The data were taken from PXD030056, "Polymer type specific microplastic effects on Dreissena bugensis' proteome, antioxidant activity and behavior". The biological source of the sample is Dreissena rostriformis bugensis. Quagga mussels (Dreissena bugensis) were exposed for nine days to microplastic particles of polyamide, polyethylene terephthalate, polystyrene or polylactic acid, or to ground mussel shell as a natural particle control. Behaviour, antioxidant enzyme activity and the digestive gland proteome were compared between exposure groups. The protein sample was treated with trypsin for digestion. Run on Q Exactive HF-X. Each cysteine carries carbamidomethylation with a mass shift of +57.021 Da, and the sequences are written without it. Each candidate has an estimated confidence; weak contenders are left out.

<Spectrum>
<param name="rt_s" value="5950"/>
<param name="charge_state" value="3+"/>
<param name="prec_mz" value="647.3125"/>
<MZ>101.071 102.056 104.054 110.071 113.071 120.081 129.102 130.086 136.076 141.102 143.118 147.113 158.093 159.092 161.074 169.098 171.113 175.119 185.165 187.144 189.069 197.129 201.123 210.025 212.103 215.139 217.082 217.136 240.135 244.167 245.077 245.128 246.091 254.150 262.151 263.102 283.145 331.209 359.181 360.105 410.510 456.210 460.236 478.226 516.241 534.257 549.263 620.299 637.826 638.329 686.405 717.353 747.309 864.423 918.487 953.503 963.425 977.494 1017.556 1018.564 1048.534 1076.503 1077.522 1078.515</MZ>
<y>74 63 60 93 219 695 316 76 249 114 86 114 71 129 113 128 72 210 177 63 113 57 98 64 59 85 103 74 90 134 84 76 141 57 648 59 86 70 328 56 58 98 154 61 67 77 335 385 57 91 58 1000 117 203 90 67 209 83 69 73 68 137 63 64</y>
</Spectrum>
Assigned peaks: y7 (717.35), imm F (120.08), y2 (262.15), y6 (620.30), y5 (549.26), y7++ (359.18), y1 (175.12), b9 (963.43), y8 (864.42), b3 (246.09), b10 (1076.50), internal PA (169.10), internal PA-CO (141.10), b2 (189.07), a2 (161.07), internal TD (217.08), internal PAATD (456.21), internal PAA (240.14), internal TL (215.14), y2-NH3 (245.13), y1-NH3 (158.09), imm E (102.06), internal TL-CO (187.14), y4 (478.23), imm M (104.05), internal TL-H2O (197.13)
Top hit: GMGMTLDKEIFPAATDSR
Match confidence: 0.99
Mods: none
Formula: C82H134N22O28S2
Monoisotopic mass: 1938.9179 Da
Precursor error: -1.2 ppm
Explained intensity: 60%
Bond coverage: 10 of 17
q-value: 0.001
Protein: N-acyl-aliphatic-L-amino acid amidohydrolase (DPMN_118099, A0A9D4GJG0)
Specificity: one end was not made by the enzyme